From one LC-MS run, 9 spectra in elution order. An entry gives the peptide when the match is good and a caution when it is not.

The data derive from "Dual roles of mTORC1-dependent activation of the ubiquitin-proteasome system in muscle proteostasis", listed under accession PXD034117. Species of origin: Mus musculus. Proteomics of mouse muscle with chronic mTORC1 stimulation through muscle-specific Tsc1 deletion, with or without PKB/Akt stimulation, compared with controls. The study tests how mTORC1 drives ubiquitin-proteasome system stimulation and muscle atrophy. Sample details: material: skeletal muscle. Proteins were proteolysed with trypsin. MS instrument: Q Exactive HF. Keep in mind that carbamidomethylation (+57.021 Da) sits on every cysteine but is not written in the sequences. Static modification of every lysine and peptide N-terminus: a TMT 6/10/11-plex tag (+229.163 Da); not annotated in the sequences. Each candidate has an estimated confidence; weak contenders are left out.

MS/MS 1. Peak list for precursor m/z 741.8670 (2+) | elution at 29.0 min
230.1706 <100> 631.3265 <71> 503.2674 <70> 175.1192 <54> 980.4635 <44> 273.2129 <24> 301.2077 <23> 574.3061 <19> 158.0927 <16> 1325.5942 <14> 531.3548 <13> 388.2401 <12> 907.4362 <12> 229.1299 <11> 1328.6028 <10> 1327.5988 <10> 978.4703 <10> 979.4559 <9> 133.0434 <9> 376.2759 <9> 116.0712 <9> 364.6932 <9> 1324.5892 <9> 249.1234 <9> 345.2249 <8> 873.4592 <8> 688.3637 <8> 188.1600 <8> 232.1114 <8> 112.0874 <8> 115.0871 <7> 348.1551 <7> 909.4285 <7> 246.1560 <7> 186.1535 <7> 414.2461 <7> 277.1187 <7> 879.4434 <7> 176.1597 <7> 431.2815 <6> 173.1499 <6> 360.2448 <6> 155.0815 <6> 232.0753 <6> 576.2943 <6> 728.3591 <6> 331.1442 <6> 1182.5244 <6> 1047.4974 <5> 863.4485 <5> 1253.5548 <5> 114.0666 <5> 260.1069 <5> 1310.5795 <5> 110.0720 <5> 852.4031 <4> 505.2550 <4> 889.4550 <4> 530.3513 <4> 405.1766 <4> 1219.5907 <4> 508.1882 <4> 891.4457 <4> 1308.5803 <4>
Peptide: ASDAGP(+15.99)YACVAR
Estimated confidence: 0.70
Ions assigned:
175.1192 y1
246.1560 y2
345.2249 y3
505.2550 y4
576.2943 y5
852.4031 y7
909.4285 y8
980.4635 y9
1182.5244 y11
301.2077 b1
388.2401 b2
503.2674 b3
574.3061 b4
631.3265 b5
907.4362 b7
978.4703 b8
158.0927 y1-17
229.1299 y2-17
273.2129 a1
360.2448 a2
879.4434 a7
232.0753 AC internal
232.1114 CV-28 internal
249.1234 P(+15.99)Y-28 internal
260.1069 CV internal
277.1187 P(+15.99)Y internal
331.1442 ACV internal
348.1551 P(+15.99)YA internal
405.1766 AGP(+15.99)Y internal
508.1882 P(+15.99)YAC internal
112.0874 imm. R-17
133.0434 imm. C(cam)
230.1706 tag ion

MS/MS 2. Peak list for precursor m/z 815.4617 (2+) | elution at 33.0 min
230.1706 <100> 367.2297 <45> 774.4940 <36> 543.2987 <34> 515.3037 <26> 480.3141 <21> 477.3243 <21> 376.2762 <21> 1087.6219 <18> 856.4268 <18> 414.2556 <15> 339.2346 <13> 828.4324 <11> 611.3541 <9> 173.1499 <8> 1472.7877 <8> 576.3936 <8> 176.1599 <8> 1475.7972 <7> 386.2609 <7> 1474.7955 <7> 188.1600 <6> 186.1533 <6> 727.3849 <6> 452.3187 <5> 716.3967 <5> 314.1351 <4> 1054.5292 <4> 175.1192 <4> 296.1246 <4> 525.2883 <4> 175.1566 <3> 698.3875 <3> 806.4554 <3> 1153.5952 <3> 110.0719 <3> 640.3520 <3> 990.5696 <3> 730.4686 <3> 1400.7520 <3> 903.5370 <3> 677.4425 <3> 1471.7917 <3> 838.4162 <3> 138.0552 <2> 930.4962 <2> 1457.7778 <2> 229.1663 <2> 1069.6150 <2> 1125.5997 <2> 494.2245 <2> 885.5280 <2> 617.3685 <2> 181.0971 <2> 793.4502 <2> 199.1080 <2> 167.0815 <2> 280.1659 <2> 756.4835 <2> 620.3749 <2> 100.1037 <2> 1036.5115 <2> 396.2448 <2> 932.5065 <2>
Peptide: PSEPSEPTVTK
Estimated confidence: 0.99
Mass error: +3.8 ppm
Species: Mus musculus
Residues whose order the peaks leave open: P1-S2
Ions assigned:
376.2762 y1
477.3243 y2
576.3936 y3
677.4425 y4
774.4940 y5
903.5370 y6
990.5696 y7
1087.6219 y8
414.2556 b2
543.2987 b3
640.3520 b4
727.3849 b5
856.4268 b6
1054.5292 b8
1153.5952 b9
756.4835 y5-18
885.5280 y6-18
1069.6150 y8-18
396.2448 b2-18
525.2883 b3-18
838.4162 b6-18
1036.5115 b8-18
386.2609 a2
515.3037 a3
828.4324 a6
1125.5997 a9
806.4554 p-18^2
181.0971 PT-18 internal
199.1080 PT internal
296.1246 SEP-18 internal
314.1351 SEP internal
230.1706 tag ion

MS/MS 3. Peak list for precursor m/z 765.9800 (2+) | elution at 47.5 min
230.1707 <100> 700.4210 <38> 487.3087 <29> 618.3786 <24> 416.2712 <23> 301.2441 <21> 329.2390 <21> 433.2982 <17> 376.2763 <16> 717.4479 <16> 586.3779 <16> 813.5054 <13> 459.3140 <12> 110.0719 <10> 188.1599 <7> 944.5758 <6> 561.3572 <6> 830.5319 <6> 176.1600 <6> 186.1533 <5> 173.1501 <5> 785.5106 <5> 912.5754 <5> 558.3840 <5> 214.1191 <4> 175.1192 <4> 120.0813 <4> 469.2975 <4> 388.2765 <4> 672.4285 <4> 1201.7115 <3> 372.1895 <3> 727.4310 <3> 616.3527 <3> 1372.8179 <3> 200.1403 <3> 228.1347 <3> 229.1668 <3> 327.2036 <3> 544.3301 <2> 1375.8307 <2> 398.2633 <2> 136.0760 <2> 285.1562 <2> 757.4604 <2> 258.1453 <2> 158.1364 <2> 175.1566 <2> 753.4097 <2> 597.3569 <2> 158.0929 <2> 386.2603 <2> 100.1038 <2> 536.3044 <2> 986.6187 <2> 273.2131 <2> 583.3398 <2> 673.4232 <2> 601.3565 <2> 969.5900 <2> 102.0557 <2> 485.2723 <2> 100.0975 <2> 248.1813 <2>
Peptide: VSAVNIVGQGK picked at isotope +1
Estimated confidence: 0.90
Residues whose order the peaks leave open: none
Ions assigned:
376.2763 y1
433.2982 y2
561.3572 y3
618.3786 y4
717.4479 y5
830.5319 y6
944.5758 y7
1201.7115 y10
601.3565 y10^2
329.2390 b1
416.2712 b2
487.3087 b3
586.3779 b4
700.4210 b5
813.5054 b6
912.5754 b7
969.5900 b8
544.3301 y3-17
398.2633 b2-18
469.2975 b3-18
301.2441 a1
388.2765 a2
459.3140 a3
558.3840 a4
672.4285 a5
785.5106 a6
200.1403 NI-28 internal
214.1191 VN internal
228.1347 NI internal
258.1453 SAV internal
285.1562 AVN internal
327.2036 VNI internal
372.1895 SAVN internal
230.1707 tag ion

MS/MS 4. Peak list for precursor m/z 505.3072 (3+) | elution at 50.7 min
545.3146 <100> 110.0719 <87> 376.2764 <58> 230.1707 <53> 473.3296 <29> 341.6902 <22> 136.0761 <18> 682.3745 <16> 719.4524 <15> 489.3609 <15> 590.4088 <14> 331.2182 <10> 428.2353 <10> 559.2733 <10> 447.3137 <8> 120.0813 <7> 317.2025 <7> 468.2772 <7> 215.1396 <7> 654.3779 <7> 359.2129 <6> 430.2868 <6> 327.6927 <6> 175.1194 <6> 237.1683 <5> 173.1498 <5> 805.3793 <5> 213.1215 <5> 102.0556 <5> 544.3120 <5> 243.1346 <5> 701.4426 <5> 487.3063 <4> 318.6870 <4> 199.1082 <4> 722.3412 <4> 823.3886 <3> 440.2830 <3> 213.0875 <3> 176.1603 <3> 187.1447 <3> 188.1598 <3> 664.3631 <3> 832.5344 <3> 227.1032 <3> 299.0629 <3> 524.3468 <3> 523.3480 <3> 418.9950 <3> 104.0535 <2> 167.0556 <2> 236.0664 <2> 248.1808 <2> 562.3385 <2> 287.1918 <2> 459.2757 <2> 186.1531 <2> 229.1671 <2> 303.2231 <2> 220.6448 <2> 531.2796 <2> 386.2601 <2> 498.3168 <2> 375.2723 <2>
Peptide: SLDHLETLK
Estimated confidence: 0.99
Mass error: +5.3 ppm
Species: Mus musculus
Residues whose order the peaks leave open: none
Ions assigned:
376.2764 y1
489.3609 y2
590.4088 y3
719.4524 y4
832.5344 y5
317.2025 b1
430.2868 b2
545.3146 b3
682.3745 b4
341.6902 b4^2
287.1918 y3-17^2
701.4426 y4-18
664.3631 b4-18
654.3779 a4
187.1447 TL-28 internal
215.1396 TL internal
243.1346 LE internal
102.0556 imm. E
110.0719 imm. H
230.1707 tag ion

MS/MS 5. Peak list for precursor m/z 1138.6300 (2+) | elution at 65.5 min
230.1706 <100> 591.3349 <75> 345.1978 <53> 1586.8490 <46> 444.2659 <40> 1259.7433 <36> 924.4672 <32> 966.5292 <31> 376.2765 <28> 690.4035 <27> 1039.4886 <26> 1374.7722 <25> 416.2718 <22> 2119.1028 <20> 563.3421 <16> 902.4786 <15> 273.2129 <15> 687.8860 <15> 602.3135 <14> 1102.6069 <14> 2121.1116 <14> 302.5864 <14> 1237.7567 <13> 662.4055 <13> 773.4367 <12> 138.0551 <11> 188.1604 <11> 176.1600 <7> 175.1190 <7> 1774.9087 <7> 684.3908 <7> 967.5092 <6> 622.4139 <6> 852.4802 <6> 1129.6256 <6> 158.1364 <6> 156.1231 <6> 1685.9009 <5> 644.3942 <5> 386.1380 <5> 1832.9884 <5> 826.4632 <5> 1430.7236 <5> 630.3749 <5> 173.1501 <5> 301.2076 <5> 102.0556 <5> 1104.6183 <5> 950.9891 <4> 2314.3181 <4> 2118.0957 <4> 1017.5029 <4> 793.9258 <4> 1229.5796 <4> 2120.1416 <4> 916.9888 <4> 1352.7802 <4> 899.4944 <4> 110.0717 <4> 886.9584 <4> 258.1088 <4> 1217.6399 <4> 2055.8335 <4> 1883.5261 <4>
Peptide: DVFVPDDKEEFVK and a sodium ion in place of a proton (+21.982 Da), position not fixed by the fragments
Estimated confidence: 0.90
Species: Mus musculus
Ions assigned:
376.2765 y1
622.4139 y3
773.4367 y4
1259.7433 y6
630.3749 y6^2
1586.8490 y9
793.9258 y9^2
1685.9009 y10
1832.9884 y11
916.9888 y11^2
966.5292 y12^2
345.1978 b1
444.2659 b2
591.3349 b3
690.4035 b4
902.4786 b6
1017.5029 b7
1374.7722 b8
687.8860 b8^2
950.9891 b12^2
416.2718 a2
563.3421 a3
662.4055 a4
1129.6256 p-18^2
102.0556 imm. E
230.1706 tag ion

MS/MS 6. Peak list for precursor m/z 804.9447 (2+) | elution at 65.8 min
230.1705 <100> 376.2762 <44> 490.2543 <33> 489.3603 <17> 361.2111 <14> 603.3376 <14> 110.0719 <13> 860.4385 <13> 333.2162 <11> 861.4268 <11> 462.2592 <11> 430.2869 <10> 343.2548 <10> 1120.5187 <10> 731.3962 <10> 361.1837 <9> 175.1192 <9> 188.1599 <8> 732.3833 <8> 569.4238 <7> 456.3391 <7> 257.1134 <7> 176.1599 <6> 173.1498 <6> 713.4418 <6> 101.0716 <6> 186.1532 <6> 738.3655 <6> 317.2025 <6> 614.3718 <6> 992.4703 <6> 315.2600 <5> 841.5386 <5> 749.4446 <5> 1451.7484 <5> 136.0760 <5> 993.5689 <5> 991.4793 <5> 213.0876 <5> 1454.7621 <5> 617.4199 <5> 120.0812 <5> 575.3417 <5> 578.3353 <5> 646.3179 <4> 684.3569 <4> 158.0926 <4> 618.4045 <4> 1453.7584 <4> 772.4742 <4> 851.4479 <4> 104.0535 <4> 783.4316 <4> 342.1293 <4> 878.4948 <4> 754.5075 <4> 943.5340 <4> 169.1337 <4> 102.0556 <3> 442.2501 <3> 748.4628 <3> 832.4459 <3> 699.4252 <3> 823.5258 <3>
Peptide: MELQEMQ(+0.98)LK
Estimated confidence: 0.98
Mass error: +5.0 ppm
Species: Mus musculus
Residues whose order the peaks leave open: none
Ions assigned:
376.2762 y1
489.3603 y2
618.4045 y3
749.4446 y4
878.4948 y5
361.2111 b1
490.2543 b2
603.3376 b3
731.3962 b4
860.4385 b5
991.4793 b6
1120.5187 b7
333.2162 a1
462.2592 a2
575.3417 a3
832.4459 a5
101.0716 imm. Q
102.0556 imm. E
104.0535 imm. M
230.1705 tag ion

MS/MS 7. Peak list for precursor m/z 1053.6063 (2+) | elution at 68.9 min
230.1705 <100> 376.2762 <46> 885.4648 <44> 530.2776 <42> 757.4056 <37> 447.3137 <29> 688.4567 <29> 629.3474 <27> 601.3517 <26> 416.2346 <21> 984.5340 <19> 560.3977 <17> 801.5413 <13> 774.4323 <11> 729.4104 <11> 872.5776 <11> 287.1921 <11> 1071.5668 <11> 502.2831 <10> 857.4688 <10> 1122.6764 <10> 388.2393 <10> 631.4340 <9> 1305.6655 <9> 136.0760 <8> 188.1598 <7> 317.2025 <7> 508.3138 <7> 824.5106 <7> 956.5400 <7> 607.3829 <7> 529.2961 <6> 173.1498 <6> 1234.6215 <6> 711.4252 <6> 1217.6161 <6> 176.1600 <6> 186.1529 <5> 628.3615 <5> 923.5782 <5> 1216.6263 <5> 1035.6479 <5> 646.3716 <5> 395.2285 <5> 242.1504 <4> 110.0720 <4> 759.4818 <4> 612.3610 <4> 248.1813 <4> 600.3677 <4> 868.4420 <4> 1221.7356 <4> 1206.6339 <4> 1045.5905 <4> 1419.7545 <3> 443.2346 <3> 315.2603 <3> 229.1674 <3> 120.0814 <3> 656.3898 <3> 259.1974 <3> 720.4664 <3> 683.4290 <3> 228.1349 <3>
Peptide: GQ(+0.98)NVQQVSYAIGALAK
Estimated confidence: 0.95
Mass error: +4.5 ppm
Species: Mus musculus
Residues whose order the peaks leave open: none
Ions assigned:
376.2762 y1
447.3137 y2
560.3977 y3
631.4340 y4
688.4567 y5
801.5413 y6
872.5776 y7
1035.6479 y8
1122.6764 y9
1221.7356 y10
287.1921 b1
416.2346 b2
530.2776 b3
629.3474 b4
757.4056 b5
885.4648 b6
984.5340 b7
1071.5668 b8
1234.6215 b9
1305.6655 b10
868.4420 b6-17
1216.6263 b9-18
259.1974 a1
388.2393 a2
502.2831 a3
601.3517 a4
729.4104 a5
857.4688 a6
956.5400 a7
1206.6339 a9
228.1349 VQ internal
242.1504 AIG internal
136.0760 imm. Y
230.1705 tag ion

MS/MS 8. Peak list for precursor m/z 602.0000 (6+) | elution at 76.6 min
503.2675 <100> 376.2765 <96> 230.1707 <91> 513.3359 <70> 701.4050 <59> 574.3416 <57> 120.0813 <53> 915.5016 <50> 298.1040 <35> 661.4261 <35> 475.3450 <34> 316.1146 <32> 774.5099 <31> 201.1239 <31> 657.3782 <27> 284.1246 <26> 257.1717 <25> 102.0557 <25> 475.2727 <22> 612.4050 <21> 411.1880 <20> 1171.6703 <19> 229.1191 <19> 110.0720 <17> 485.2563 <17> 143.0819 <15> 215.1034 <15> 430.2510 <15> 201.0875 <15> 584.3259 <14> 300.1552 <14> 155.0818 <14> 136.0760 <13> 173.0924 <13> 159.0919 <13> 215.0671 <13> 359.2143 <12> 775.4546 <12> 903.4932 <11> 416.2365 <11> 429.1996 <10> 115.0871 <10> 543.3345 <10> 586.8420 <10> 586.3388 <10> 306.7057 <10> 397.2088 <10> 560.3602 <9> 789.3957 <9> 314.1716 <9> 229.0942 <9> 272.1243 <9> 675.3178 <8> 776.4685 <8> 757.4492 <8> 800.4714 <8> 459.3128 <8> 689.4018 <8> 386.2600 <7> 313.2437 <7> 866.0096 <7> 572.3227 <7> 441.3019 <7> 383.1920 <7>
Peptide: EGSVVVDLAAEAGGNFETTKPGELYVHK picked at isotope +2
Estimated confidence: 0.80
Close rivals: EGSVVVDLAAEAGGN(+0.98)FETTKPGELYVHK picked at isotope +1 [0.05]
Deamidation and a 13C precursor both add about 1 Da.
Species: Mus musculus
Ions assigned for the first candidate:
376.2765 y1
513.3359 y2
257.1717 y2^2
612.4050 y3
306.7057 y3^2
1171.6703 y8
586.3388 y8^2
866.0096 y11^2
359.2143 b1
416.2365 b2
503.2675 b3
701.4050 b5
800.4714 b6
915.5016 b7
485.2563 b3-18
584.3259 b4-18
475.2727 a3
115.0871 AA-28 internal
143.0819 AA internal
155.0818 PG internal
173.0924 AE-28 internal
201.0875 AE internal
201.1239 DL-28 internal
215.1034 VD internal
229.0942 GGN internal
229.1191 DL internal
272.1243 AAE internal
284.1246 PGE internal
300.1552 DLA internal
314.1716 VVD internal
397.2088 PGEL internal
441.3019 TK-18 internal
459.3128 TK internal
560.3602 TTK internal
689.4018 ETTK internal
102.0557 imm. E
110.0720 imm. H
120.0813 imm. F
136.0760 imm. Y
230.1707 tag ion
586.8420 y8^2 iso1

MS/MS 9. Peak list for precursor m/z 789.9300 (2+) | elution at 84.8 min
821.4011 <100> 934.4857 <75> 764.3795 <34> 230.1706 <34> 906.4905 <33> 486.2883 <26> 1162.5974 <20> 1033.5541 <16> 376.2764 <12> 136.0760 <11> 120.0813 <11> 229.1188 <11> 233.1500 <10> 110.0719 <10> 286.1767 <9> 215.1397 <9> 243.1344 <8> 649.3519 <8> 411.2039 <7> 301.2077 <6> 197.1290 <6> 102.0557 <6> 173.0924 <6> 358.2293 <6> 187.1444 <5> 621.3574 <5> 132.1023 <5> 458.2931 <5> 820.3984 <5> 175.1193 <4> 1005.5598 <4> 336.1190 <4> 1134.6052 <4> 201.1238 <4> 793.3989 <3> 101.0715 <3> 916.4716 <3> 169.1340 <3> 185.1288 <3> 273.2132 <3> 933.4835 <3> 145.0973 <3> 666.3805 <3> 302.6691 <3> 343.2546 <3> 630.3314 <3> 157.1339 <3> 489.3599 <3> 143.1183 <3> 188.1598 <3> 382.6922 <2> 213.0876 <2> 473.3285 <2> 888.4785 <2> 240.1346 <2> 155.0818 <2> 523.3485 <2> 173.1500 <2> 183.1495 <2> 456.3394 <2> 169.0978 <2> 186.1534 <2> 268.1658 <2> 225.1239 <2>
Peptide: AGQYDGLVELATI
Estimated confidence: 0.90
Mass error: -3.1 ppm
Species: Mus musculus
Residues whose order the peaks leave open: L10-A11
Ions assigned:
132.1023 y1
233.1500 y2
301.2077 b1
358.2293 b2
486.2883 b3
649.3519 b4
764.3795 b5
821.4011 b6
934.4857 b7
1033.5541 b8
1162.5974 b9
215.1397 y2-18
286.1767 y3-18
916.4716 b7-18
273.2132 a1
458.2931 a3
621.3574 a4
906.4905 a7
1005.5598 a8
1134.6052 a9
145.0973 AT-28 internal
155.0818 AT-18 internal
157.1339 LA-28 internal
173.0924 AT internal
185.1288 LA internal
201.1238 VE-28 internal
225.1239 EL-18 internal
229.1188 VE internal
243.1344 EL internal
336.1190 YDG internal
101.0715 imm. Q
102.0557 imm. E
136.0760 imm. Y
230.1706 tag ion